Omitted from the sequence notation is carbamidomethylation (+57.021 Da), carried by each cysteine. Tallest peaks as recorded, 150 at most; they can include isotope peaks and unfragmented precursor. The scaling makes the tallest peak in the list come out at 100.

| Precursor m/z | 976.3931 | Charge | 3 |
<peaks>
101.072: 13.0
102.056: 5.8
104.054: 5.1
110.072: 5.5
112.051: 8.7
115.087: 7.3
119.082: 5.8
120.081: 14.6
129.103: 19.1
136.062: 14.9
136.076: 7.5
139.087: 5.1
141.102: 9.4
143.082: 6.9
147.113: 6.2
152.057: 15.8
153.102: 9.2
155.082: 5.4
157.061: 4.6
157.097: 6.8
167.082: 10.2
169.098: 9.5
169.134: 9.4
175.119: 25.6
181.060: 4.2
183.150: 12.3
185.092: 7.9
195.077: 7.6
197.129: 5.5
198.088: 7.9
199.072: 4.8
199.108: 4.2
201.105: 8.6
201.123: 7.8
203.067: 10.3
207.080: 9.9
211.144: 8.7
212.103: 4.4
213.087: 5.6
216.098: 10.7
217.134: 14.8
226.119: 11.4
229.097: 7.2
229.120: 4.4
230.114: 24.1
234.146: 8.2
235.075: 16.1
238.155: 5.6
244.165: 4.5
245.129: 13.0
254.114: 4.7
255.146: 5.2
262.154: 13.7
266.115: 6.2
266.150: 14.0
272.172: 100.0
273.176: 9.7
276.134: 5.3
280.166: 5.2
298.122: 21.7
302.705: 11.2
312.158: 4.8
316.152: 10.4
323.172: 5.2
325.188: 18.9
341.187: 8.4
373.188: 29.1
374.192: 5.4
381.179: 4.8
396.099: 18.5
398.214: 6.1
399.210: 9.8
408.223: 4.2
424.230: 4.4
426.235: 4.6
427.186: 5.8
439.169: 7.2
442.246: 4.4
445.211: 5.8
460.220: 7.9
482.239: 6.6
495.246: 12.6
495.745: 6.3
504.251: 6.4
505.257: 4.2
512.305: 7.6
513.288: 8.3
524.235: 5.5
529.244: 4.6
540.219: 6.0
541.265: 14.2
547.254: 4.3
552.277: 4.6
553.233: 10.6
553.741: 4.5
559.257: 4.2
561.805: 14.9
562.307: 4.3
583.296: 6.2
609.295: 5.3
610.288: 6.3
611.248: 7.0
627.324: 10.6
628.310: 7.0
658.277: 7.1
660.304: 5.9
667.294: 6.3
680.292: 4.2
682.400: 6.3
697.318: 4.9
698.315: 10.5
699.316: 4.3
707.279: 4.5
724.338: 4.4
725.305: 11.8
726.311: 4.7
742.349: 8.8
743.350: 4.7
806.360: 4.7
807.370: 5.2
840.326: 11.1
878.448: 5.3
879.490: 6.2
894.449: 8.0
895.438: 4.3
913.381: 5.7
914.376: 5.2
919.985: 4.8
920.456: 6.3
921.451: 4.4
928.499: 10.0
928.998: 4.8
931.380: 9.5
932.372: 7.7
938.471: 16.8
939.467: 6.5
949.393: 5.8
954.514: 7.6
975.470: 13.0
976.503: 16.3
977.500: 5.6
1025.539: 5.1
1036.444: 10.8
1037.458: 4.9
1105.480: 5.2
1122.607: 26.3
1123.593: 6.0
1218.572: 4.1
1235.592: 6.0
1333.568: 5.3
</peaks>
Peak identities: 272.17 [y2], 373.19 [internal-PFQ], 175.12 [y1], 325.19 [internal-PLN], 396.10 [internal-PMS[+79.9663]], 938.47 [y9-H3PO4], 235.08 [b2], 120.08 [imm(F)], 541.27 [internal-PLNTD], 101.07 [imm(Q)], 725.31 [y6], 840.33 [y7], 1036.44 [y9], 627.32 [y6-H3PO4], 553.23 [y10-H3PO4++], 207.08 [a2], 273.18 [y2 13C], 931.38 [b9-H2O], 742.35 [y7-H3PO4], 460.22 [internal-SPFQ], 932.37 [b9-NH3], 439.17 [y3], 611.25 [y5], 939.47 [y9-H3PO4 13C], 540.22 [y4], 660.30 [b6], 445.21 [b4], 949.39 [b9], 374.19 [internal-PFQ 13C], 1333.57 [y12-H3PO4], 255.15 [y2-NH3], 1105.48 [y10-H3PO4], 104.05 [imm(M)], 312.16 [internal-PVD], 726.31 [y6 13C], 743.35 [y7-H3PO4 13C], 426.24 [internal-PLNT], 707.28 [y6-H2O], 442.25 [y4-H3PO4], 547.25 [internal-PFQSS], 559.26 [b5]
Best hit: M[+15.9949]SPLNTDSSPFQSSPMS[+79.9663]PVDNATS[+79.9663]PR isolated at M+1
Posterior probability: 95%
Chemical formula: C114H182N32O50P2S2
Theoretical neutral mass: 2925.1599 Da
Share of listed intensity explained: 36%
Bonds covered: 13 of 25
Order not shown by the fragments: M1-S2, P3-L4, D7-S9, P10-S17, P18-V19

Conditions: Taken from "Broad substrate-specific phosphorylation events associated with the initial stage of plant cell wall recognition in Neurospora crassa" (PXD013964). This sample is of Neurospora crassa origin. Sample details: strain: FGSC 2489; genotype: wild type; medium: Vogel's salts, pre-grown on 2% sucrose; treatment: D-xylose; dose: 2 mM; time: 2 minute; extract: IMAC phosphopeptide enrichment. The peptides result from digestion with trypsin. Acquired on Q Exactive.